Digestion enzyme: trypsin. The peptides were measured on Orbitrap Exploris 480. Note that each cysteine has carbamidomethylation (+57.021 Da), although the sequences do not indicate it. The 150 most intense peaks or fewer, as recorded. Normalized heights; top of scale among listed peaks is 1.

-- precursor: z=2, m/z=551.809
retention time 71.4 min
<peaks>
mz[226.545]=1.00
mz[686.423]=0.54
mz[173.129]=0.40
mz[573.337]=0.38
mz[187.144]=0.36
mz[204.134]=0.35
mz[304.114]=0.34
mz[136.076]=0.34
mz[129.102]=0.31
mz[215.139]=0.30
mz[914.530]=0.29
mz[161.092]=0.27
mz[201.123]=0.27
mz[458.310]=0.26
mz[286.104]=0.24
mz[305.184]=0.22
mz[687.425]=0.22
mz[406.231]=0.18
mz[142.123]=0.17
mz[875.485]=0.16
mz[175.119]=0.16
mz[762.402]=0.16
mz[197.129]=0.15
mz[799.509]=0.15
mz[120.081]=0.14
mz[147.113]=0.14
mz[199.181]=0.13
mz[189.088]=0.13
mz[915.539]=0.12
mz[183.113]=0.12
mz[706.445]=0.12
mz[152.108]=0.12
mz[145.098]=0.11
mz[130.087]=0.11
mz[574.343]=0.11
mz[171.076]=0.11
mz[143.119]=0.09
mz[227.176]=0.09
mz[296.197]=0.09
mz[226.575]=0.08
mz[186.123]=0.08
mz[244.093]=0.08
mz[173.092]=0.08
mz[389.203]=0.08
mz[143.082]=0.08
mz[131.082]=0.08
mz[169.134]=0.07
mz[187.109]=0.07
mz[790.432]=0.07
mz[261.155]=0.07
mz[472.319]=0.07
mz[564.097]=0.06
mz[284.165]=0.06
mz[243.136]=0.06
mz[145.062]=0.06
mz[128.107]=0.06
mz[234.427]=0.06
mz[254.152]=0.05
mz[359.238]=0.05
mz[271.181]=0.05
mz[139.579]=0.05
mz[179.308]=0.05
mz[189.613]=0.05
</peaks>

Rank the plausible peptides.
TSDILDVIAR
Confidence: 99%

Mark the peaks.
| m/z | ion |
|---|---|
| 161.092 | a2 |
| 171.076 | b2-H2O |
| 175.119 | y1 |
| 189.088 | b2 |
| 286.104 | b3-H2O |
| 304.114 | b3 |
| 359.238 | y3 |
| 458.310 | y4 |
| 573.337 | y5 |
| 574.343 | y5 isotope |
| 686.423 | y6 |
| 687.425 | y6 isotope |
| 799.509 | y7 |
| 914.530 | y8 |
| 915.539 | y8 isotope |

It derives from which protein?
Kynureninase (BNA5, A0A165P2V4, Daedalea quercina), residues 183 to 192; the same sequence is also encoded elsewhere (other genes: 1).

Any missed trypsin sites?
Zero missed sites.

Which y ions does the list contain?
y1, y3, y4, y5, y6, y7 and y8.